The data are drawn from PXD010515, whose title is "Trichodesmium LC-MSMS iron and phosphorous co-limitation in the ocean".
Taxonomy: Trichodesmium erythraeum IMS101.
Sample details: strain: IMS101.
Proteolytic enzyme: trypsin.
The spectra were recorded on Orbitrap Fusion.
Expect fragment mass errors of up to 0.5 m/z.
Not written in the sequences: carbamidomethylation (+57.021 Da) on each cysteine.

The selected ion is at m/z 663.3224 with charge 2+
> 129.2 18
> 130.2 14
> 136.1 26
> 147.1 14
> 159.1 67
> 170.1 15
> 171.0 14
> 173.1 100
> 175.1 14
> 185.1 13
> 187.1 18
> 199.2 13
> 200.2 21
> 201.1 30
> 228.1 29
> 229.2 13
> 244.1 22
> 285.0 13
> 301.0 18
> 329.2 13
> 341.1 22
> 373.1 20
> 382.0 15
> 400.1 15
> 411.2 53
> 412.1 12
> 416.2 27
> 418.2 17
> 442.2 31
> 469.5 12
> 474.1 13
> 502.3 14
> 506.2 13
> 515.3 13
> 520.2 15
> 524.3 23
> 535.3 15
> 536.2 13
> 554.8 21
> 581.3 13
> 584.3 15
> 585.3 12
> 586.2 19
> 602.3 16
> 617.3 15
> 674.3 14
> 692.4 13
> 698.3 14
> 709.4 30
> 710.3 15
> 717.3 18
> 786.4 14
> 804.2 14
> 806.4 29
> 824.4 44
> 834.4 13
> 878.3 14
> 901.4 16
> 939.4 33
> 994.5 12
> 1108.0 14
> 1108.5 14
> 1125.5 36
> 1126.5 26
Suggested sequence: SIWDDGQIYTK
Conf.: near certain, 99%
Modified residues: none | Molecular formula: C60H88N14O20 | Protein: Glycosyl transferase, family 2 (Tery_1097, Q116W2) | Position in protein: 310-320 | Organism: Trichodesmium erythraeum | Precursor neutral mass: 1324.630 Da | Order not fixed by the main ion series: S1-I2, Y9-T10
Fragment annotation:
173.1: a2
159.1: Imm-W
411.2: y3
824.4: y7
1125.5: y9
939.4: y8
201.1: b2
709.4: y6
806.4: y7-H2O
136.1: Imm-Y
1126.5: y9 13C
524.3: y4
617.3: b5
710.3: y6 13C
502.3: b4
1108.5: y9-NH3
147.1: y1
674.3: b6
412.1: y3 13C